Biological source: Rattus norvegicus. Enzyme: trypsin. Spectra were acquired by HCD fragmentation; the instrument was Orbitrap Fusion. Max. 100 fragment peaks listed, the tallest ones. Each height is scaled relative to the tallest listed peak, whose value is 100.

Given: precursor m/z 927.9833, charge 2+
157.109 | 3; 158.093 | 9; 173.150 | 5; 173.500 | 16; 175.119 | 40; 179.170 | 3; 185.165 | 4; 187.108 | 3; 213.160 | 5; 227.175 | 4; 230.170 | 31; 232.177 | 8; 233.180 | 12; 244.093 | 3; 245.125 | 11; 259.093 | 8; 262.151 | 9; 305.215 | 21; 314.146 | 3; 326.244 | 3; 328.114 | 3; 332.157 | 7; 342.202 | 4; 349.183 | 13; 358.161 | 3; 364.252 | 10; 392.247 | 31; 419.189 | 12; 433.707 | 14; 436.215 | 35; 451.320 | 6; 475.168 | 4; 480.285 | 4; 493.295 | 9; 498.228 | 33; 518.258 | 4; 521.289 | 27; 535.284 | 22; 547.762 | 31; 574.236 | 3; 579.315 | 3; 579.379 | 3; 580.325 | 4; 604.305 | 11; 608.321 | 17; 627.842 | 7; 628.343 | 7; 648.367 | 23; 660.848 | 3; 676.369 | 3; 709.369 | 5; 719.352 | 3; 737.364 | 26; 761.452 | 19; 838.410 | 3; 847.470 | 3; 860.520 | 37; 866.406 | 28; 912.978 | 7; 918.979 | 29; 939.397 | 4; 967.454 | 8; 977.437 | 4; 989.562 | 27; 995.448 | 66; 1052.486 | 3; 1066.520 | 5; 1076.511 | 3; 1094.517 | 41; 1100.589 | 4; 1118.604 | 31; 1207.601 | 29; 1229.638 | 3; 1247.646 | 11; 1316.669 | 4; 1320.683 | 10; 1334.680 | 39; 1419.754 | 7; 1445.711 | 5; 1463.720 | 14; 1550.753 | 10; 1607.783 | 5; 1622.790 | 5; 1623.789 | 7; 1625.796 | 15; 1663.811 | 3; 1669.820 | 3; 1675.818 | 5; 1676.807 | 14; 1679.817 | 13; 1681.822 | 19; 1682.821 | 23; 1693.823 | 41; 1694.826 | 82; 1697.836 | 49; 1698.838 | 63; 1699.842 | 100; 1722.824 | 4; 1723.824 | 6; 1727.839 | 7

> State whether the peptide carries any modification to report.
Yes. To be listed: a TMTpro tag on the N-terminus.

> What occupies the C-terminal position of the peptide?
Arginine (R).

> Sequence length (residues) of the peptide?
14 residues in total.

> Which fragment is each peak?
y1 +R (175.119), y2 +S (262.151), y3 +S (349.183), y4 +S (436.215), y5 +V (535.284), y6 +L (648.367), y7 +L (761.452), y8 +V (860.520), y9 +E (989.562), y10 +E (1118.604), y11 +E (1247.646), y12 +S (1334.680), y13 +E (1463.720), b1 +[TMTpro]-S (392.247), b2 +E (521.289), b3 +S (608.321), b4 +E (737.364), b5 +E (866.406), b6 +E (995.448), b7 +V (1094.517), b8 +L (1207.601), b9 +L (1320.683), b10 +V (1419.754), y1-H2O (157.109), y1-NH3 (158.093), y2-NH3 (245.125), y3-NH3 (332.157), y4-NH3 (419.189), y5-NH3 (518.258), y10-H2O (1100.589), y11-H2O (1229.638), y12-H2O (1316.669), y13-H2O (1445.711), b4-H2O (719.352), b6-H2O (977.437), b7-H2O (1076.511), a1 (364.252), a2 (493.295), a3 (580.325), a4 (709.369), a5 (838.410), a6 (967.454), a7 (1066.520), p-H2O++ (918.979), internal VL-CO (185.165), internal VS (187.108), internal VL (213.160), internal LL (227.175), internal EE (259.093), internal VLL (326.244), internal EVL (342.202), internal EEV (358.161), internal ESEE (475.168), tag ion (305.215)

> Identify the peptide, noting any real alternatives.
[TMTpro]-SESEEEVLLVSSSR
Match probability: 0.99

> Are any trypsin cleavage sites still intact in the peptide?
It has none.